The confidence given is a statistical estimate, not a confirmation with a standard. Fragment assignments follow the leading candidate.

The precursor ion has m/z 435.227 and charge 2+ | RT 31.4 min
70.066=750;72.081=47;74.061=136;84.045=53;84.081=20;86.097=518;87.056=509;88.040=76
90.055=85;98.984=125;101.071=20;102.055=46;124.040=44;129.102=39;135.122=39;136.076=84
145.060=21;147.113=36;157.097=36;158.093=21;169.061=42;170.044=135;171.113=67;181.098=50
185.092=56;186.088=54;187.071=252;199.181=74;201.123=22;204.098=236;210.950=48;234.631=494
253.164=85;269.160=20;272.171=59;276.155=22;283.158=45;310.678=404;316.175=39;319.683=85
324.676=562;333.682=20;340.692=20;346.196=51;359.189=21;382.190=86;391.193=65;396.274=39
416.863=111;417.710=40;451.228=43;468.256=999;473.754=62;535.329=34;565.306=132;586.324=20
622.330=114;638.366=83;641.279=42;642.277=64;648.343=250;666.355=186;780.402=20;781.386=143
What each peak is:
  70.066 Imm-P
  74.061 Imm-T
  86.097 Imm-L/I
  87.056 Imm-N
  88.040 Imm-D
  90.055 y1
  186.088 y2-H2O
  187.071 y2-NH3
  204.098 y2
  234.631 b4++
  283.158 b5++
  324.676 b6-H2O++
  333.682 b6++
  382.190 b7-NH3++
  451.228 b4-NH3
  468.256 b4
  565.306 b5
  648.343 b6-H2O
  666.355 b6
  780.402 b7
Sequence: (+26.02)-LRGDPTNA
Assignment confidence: favoured

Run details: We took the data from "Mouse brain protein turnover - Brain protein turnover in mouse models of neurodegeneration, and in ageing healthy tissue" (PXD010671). Taxonomy: Mus musculus. The sample: medium: heavy lysine (13C6-lysine) diet. Proteins were digested with trypsin. Spectra from Q Exactive, fragmentation method HCD.